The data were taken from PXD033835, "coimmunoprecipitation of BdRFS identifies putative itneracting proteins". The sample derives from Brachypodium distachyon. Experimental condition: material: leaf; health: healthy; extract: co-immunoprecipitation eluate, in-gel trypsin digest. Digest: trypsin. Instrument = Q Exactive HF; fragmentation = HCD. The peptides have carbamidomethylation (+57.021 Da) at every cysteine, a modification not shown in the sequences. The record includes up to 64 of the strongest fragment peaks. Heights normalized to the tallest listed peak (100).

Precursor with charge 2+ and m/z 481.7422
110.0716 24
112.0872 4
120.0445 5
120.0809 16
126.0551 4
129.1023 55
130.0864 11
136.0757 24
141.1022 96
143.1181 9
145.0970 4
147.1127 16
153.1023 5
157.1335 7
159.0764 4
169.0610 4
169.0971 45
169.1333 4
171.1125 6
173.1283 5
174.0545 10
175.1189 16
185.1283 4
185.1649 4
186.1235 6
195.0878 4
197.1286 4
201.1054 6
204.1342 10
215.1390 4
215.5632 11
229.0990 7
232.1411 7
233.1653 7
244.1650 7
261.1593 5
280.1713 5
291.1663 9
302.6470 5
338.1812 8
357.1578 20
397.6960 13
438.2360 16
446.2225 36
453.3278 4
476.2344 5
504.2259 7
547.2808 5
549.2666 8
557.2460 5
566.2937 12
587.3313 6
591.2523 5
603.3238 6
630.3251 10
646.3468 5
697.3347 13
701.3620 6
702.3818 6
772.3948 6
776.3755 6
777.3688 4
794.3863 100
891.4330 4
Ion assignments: 147.1127 (y1 +K), 204.1342 (y2 +G), 291.1663 (y3 +S), 438.2360 (y4 +F), 566.2937 (y5 +Q), 697.3347 (y6 +M), 794.3863 (y7 +P), 397.6960 (y7 2+), 891.4330 (y8 +P), 446.2225 (y8 2+), 169.0971 (b2 +AP), 129.1023 (y1-H2O), 130.0864 (y1-NH3), 186.1235 (y2-H2O), 549.2666 (y5-NH3), 776.3755 (y7-H2O), 141.1022 (a2), 201.1054 (int PM-CO), 229.0990 (int PM), 357.1578 (int PMQ), 504.2259 (int PMQF), 120.0809 (imm F)
Peptide call: APPMQFSGK
Confidence: 0.99
Formula: C43H67N11O12S; Monoisotopic mass: 961.4691 Da; Cleavages seen: 8 of 8; From protein: Glycine cleavage system P protein (LOC100845191, I1HQW3); Location: 108-116; Measured neutral mass: 961.470 Da